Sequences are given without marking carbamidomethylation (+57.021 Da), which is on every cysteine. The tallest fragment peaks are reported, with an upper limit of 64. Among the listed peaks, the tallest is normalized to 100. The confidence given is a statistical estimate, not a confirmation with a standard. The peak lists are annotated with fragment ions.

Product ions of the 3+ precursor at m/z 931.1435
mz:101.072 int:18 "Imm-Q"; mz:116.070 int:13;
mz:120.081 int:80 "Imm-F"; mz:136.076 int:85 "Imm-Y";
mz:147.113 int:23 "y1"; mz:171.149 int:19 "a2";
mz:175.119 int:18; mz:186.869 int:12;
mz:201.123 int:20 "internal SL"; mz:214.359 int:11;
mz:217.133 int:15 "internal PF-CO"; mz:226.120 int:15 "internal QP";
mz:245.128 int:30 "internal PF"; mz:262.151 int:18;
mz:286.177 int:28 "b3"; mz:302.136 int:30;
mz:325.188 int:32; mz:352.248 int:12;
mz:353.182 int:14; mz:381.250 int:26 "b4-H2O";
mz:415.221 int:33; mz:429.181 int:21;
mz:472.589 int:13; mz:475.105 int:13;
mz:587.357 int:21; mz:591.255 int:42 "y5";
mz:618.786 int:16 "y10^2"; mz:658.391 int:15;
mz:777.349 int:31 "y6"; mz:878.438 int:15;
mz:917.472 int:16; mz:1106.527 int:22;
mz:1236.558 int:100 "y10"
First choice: VVSLLSGIVEPFVSQPQYAWAEDEK (60%)

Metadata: The sample under study is from Trypanosoma brucei. The study asks which proteins lie close to the flagellar tip protein CARP3, which is needed for social motility and tsetse fly salivary gland colonization in Trypanosoma brucei. Recorded for this sample: material: cells; time: bloodstream form. Protease used: trypsin. The instrument in this experiment was Q Exactive. The software merged each recognised isotope cluster into one peak at charge 1.